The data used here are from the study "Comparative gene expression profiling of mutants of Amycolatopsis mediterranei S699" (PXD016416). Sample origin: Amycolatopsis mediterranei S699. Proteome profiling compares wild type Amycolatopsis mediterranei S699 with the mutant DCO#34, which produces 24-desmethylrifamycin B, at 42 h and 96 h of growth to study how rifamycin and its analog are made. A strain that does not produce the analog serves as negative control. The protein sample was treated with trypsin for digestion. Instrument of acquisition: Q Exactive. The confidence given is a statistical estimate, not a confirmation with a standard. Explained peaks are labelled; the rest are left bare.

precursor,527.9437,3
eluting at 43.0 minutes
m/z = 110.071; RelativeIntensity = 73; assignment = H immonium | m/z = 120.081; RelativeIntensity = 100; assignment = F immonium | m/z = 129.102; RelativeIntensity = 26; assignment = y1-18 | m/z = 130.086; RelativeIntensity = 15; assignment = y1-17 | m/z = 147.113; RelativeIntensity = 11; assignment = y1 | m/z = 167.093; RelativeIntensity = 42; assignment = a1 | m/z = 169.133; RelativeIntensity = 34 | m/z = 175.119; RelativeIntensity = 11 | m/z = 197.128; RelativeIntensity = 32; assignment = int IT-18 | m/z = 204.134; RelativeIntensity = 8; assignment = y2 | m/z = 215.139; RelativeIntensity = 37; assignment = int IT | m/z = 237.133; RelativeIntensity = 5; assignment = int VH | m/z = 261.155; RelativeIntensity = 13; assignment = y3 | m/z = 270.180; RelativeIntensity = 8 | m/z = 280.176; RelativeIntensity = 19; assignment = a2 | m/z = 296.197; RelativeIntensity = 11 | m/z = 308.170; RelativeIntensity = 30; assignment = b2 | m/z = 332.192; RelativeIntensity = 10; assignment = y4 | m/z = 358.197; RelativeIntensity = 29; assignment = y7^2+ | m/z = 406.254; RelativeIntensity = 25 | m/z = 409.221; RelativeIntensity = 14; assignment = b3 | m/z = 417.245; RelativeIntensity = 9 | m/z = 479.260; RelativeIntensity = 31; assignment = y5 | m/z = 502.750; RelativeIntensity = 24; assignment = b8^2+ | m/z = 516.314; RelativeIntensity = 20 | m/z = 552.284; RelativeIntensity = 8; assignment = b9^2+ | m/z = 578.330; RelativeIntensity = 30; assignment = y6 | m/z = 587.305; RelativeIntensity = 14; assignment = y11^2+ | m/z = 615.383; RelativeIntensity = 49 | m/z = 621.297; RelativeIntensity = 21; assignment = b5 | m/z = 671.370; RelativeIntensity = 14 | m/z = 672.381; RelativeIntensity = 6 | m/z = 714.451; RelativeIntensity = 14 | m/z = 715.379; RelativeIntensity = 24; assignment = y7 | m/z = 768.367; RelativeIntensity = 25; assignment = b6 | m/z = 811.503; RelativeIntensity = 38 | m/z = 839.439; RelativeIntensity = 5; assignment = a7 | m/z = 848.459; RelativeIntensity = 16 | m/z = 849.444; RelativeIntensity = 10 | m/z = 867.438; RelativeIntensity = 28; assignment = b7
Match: H(cam)ITPDFVHVFAGGK [0.55]; or (cam)-HITPDFVHVFAGGK [0.20]
Too few site-determining ions to place the modification firmly.
Neutral mass: 1580.809 Da